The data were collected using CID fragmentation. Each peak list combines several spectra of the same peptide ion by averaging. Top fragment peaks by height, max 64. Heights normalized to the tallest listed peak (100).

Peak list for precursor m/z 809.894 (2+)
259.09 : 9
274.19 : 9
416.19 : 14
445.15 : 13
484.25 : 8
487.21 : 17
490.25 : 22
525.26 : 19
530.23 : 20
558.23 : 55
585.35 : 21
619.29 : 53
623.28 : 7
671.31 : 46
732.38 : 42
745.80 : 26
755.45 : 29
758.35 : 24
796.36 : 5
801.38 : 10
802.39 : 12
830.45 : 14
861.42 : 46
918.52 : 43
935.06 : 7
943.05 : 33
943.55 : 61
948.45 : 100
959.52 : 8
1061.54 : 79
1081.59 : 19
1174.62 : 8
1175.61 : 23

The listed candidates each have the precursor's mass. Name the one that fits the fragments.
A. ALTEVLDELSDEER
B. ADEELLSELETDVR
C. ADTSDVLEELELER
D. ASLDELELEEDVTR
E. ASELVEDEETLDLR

B fits best.

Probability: 99%
Peak assignments:
m/z 274.19: y2
m/z 490.25: y4
m/z 619.29: y5
m/z 732.38: y6
m/z 861.42: y7
m/z 948.45: y8
m/z 1061.54: y9
m/z 1174.62: y10
m/z 445.15: b4
m/z 558.23: b5
m/z 671.31: b6
m/z 758.35: b7
m/z 801.38: precursor-NH3++
m/z 259.09: int. EE